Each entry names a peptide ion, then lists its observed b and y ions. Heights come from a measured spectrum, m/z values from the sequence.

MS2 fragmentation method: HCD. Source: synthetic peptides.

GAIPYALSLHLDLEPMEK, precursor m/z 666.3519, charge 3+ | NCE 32
129.066/4 <b2>
147.113/16 <y1>
242.150/20 <b3>
276.155/18 <y2>
339.203/2 <b4>
407.196/4 <y3>
504.249/82 <y4>
556.276/21 <y9^2>
612.818/5 <y10^2>
633.291/7 <y5>
656.334/21 <y11^2>
712.876/25 <y12^2>
746.375/18 <y6>
748.395/77 <y13^2>
829.927/60 <y14^2>
861.402/30 <y7>
878.453/100 <y15^2>
934.995/2 <y16^2>
974.486/32 <y8>
1111.545/30 <y9>
1224.629/10 <y10>
1311.661/16 <y11>
1424.745/6 <y12>
1495.782/6 <y13>

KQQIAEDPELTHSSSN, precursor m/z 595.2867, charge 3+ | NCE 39
133.061/100 <y1>
220.093/34 <y2>
257.161/22 <b2>
285.174/4 <b5^2>
307.125/5 <y3>
349.695/4 <b6^2>
385.219/50 <b3>
394.157/7 <y4>
486.225/22 <y9^2>
498.303/51 <b4>
531.216/40 <y5>
569.341/32 <b5>
632.263/28 <y6>
698.383/22 <b6>
700.320/8 <y13^2>
745.348/33 <y7>
813.410/78 <b7>
874.390/16 <y8>
971.443/17 <y9>
1039.505/12 <b9>

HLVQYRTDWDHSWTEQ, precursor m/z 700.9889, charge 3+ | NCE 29
147.076/100 <y1>
251.150/53 <b2>
276.119/9 <y2>
350.219/5 <b3>
377.167/13 <y3>
399.224/5 <b6^2>
507.262/19 <b8^2>
600.301/9 <b9^2>
657.815/28 <b10^2>
726.344/31 <b11^2>
769.860/37 <b12^2>
862.900/11 <b13^2>
913.424/8 <b14^2>
925.908/19 <y14^2>
977.945/17 <b15^2>
982.450/13 <y15^2>
1013.516/8 <b8>
1314.623/12 <b10>

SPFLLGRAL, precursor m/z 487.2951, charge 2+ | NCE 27
132.102/2 <y1>
185.092/28 <b2>
203.139/1 <y2>
332.160/41 <b3>
359.240/2 <y3>
386.229/3 <b7^2>
395.253/3 <y7^2>
416.262/59 <y4>
421.748/3 <b8^2>
443.779/38 <y8^2>
445.245/20 <b4>
529.346/100 <y5>
558.329/5 <b5>
642.430/66 <y6>
771.451/1 <b7>
789.498/56 <y7>
842.488/1 <b8>
886.551/2 <y8>

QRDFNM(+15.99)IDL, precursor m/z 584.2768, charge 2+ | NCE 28
132.102/16 <y1>
247.129/59 <y2>
285.167/7 <b2>
331.156/24 <b5^2>
360.213/4 <y3>
400.194/5 <b3>
404.674/97 <b6^2>
461.216/5 <b7^2>
507.248/3 <y4>
518.729/19 <b8^2>
547.262/11 <b4>
661.305/49 <b5>
808.341/100 <b6>
921.425/48 <b7>
1036.452/27 <b8>